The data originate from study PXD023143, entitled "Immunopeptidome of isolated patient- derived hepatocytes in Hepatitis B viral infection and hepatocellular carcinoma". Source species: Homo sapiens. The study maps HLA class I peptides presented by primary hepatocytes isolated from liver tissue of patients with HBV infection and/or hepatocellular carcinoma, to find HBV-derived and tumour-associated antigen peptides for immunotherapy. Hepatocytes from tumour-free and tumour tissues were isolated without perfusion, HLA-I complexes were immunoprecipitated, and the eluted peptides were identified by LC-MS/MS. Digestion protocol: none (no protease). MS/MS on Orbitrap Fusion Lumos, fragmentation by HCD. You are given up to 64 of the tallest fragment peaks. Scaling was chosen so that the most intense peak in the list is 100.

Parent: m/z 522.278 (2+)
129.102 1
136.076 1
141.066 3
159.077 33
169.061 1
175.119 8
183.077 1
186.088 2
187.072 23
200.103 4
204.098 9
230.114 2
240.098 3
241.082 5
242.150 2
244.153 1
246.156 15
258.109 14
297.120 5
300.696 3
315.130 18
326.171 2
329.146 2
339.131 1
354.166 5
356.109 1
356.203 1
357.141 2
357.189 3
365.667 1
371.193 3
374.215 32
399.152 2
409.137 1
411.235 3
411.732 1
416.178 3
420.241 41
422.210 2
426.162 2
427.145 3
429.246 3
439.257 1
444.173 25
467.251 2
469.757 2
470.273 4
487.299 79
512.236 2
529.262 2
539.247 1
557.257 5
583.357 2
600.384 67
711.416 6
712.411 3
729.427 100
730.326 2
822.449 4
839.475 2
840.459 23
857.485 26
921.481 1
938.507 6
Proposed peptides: {"DAQEILQAR": "99%"}
PTMs: none; Chemical formula: C43H74N14O16; Theoretical neutral mass: 1042.5407 Da; Explained intensity: 89%; Cleavages seen: 7 of 8; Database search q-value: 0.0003; Source protein: Protein transport protein Sec23B (SEC23B, Q15437); Protein positions: 693-701; Residues the ladder does not order: D1-A2
Assignments: 159.08 a2; 169.06 b2-H2O; 175.12 y1; 187.07 b2; 200.10 internal AQ; 230.11 internal QE-CO; 240.10 internal QE-H2O; 242.15 internal LQ; 244.15 y4++; 246.16 y2; 258.11 internal QE; 297.12 b3-H2O; 300.70 y5++; 315.13 b3; 329.15 internal AQE; 356.20 y3-H2O; 357.19 y3-NH3; 371.19 internal QEI; 374.22 y3; 416.18 a4; 420.24 y7-H2O++; 426.16 b4-H2O; 427.15 b4-NH3; 429.25 y7++; 444.17 b4; 470.27 y4-NH3; 487.30 y4; 529.26 a5; 539.25 b5-H2O; 557.26 b5; 583.36 y5-NH3; 600.38 y5; 711.42 y6-H2O; 729.43 y6; 839.48 y7-H2O; 840.46 y7-NH3; 857.49 y7